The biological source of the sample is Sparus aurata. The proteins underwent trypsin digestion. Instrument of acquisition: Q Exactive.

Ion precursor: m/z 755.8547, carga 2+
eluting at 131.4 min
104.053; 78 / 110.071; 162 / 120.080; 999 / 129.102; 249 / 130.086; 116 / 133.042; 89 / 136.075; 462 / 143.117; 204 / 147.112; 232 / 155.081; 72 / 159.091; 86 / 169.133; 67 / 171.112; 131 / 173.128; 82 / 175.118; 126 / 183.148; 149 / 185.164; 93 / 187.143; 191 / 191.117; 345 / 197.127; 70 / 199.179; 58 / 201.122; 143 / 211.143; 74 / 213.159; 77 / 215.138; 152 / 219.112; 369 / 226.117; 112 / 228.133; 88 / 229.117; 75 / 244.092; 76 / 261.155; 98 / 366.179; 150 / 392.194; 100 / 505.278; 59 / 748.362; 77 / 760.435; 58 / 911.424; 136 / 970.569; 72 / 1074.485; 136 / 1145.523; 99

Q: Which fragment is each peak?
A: immonium M 104.053, immonium F 120.080, y1-H2O 129.102, y1-NH3 130.086, immonium Y 136.075, y1 147.112, a2 191.117, b2 219.112, int(NE) 244.092, y2 261.155, b3 366.179, y3 392.194, y4 505.278, y6 748.362, y7 911.424, y8 1074.485, y9 1145.523

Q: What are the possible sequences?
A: AFFAYYNELMNK (very high)

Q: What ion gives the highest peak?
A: The ion observed at m/z 120.080 is immonium F. It represents the immonium ion of phenylalanine.